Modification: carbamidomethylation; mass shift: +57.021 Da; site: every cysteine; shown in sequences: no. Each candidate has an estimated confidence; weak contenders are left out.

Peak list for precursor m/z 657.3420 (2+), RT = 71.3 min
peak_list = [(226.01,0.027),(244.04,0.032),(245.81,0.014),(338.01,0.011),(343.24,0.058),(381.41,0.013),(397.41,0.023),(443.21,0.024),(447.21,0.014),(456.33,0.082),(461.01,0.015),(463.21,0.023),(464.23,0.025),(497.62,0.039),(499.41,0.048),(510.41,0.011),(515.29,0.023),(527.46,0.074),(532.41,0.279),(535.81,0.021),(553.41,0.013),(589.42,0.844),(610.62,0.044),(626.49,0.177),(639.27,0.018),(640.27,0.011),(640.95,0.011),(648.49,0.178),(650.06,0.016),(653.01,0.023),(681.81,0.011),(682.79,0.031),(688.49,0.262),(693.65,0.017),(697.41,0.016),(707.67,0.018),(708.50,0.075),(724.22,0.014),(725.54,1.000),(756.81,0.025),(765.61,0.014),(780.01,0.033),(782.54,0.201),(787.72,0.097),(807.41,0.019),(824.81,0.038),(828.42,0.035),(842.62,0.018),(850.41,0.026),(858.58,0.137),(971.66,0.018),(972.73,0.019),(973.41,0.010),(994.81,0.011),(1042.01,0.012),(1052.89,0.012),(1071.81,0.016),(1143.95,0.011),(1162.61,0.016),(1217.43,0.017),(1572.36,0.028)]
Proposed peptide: DQVIAVVGPNSSK
Estimated probability: 0.99
Chemical formula: C56H96N16O20; Calculated mass: 1312.6987 Da; Explained intensity: 80%; Bond coverage: 7 of 12; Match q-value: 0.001; Protein's organism: Desulfonema limicola; Order not fixed by the main ion series: D1-Q2, P9-K13
Labelled peaks:
y5: 532.41
y6: 589.42
y7: 688.49
y8: 787.72
y9: 858.58
y11^2: 535.81
b3: 343.24
b4: 456.33
b5: 527.46
b6: 626.49
b7: 725.54
b8: 782.54
y5-NH3: 515.29
b5-NH3: 510.41
b7-NH3: 708.50
a5: 499.41
precursor-H2O^2: 648.49

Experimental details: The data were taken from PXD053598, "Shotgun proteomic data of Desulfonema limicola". Sample: Desulfonema limicola str. Jadebusen. The sample: strain: Jadebusen; material: cells; extract: whole-cell urea/thiourea lysate, tryptic in-solution digest (shotgun). Protein digestion was performed with trypsin. MS instrument: Bruker Daltonics amaZon series. Fragment masses are of low resolution, good to about 0.5 m/z.